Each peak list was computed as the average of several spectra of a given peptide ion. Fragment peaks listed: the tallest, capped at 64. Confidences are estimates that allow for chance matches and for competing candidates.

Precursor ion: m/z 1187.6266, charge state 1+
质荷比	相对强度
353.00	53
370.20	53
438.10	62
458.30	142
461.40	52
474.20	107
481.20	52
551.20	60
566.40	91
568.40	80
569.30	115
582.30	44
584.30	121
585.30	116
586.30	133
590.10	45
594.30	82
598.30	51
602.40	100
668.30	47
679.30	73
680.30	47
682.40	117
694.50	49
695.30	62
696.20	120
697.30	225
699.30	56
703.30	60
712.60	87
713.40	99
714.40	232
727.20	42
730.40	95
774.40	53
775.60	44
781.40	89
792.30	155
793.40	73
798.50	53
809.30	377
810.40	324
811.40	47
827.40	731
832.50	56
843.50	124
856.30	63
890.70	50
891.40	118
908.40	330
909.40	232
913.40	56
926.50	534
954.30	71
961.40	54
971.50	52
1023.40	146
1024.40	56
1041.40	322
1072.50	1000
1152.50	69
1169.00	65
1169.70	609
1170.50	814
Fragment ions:
ion	m/z
y4	474.20
y5	602.40
y6	730.40
y7	843.50
y9	1072.50
b4	458.30
b5	586.30
b6	714.40
b7	827.40
b8	926.50
b9	1041.40
y5-H2O	584.30
y6-NH3	713.40
b6-H2O	696.20
b7-H2O	809.30
b8-H2O	908.40
b9-H2O	1023.40
precursor-H2O	1169.70
b8-H2O M+1	909.40
b9-H2O M+1	1024.40
What it could be:
#1 DTQLQQIVDK (99%)
Modifications: none
Formula: C50H86N14O19
Explained intensity: 58%
Cleavages seen: 8 of 9
Protein: Calcineurin subunit B type 1 (Ppp3r1, P63100)
Position in protein: 126-135
Taxon: Rattus norvegicus
Order not fixed by the main ion series: T2-Q3

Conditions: The sample was obtained from Rattus norvegicus. Precursor fragmentation: CID. Fragment m/z values are accurate only to about 0.5.